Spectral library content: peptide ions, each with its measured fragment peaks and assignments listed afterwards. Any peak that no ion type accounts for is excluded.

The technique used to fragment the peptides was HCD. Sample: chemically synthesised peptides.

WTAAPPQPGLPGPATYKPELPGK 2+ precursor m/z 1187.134
m=972.534 i=100 (y19++)
m=1354.738 i=15 (y13)
m=1621.893 i=13 (y16)
m=752.374 i=11 (b7)
m=1019.531 i=10 (b10)
m=640.367 i=8 (y6)
m=1178.626 i=8 (precursor-NH3++)
m=1008.052 i=8 (y20++)
m=301.187 i=7 (y3)
m=1944.089 i=5 (y19)
m=1178.142 i=5 (precursor-H2O++)
m=590.333 i=4 (internal PPQPGL)
m=430.207 i=4 (b4)
m=1043.574 i=4 (y21++)
m=323.171 i=4 (internal PPQ)
m=359.173 i=3 (b3)
m=1846.987 i=3 (y18)
m=341.160 i=3 (b3-H2O)
m=963.529 i=2 (y19-H2O++)
m=1733.904 i=2 (b17)
m=1037.033 i=2 (b20++)
m=1200.657 i=2 (y11)
m=159.092 i=2 (imm. W)
m=811.454 i=2 (y16++)
m=402.215 i=1 (a4)
m=414.269 i=1 (y4)
m=1094.092 i=1 (y22++)
m=768.466 i=1 (y7)
How sure: 0.99

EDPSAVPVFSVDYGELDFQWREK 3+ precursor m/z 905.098
m=256.129 i=100 (internal PSA)
m=238.118 i=99 (internal PSA-H2O)
m=893.463 i=70 (y6)
m=1307.644 i=60 (y10)
m=120.081 i=46 (imm. F)
m=344.196 i=44 (internal PVF)
m=1585.715 i=43 (y12)
m=1470.708 i=39 (y11)
m=1008.500 i=37 (y7)
m=136.076 i=36 (imm. Y)
m=431.230 i=35 (internal PVFS)
m=355.198 i=30 (internal PSAV)
m=645.320 i=30 (y10-H2O++)
m=1121.567 i=30 (y8)
m=482.187 i=27 (b5-H2O)
m=129.102 i=26 (y1-H2O)
m=500.196 i=26 (b5)
m=1058.000 i=25 (y17++)
m=599.268 i=23 (b6)
m=411.152 i=23 (b4-H2O)
m=618.332 i=22 (y4)
m=449.203 i=19 (internal FSVD)
m=959.954 i=19 (y15++)
m=746.393 i=18 (y5)
m=1250.607 i=17 (y9)
m=1684.808 i=17 (y13)
How sure: 0.99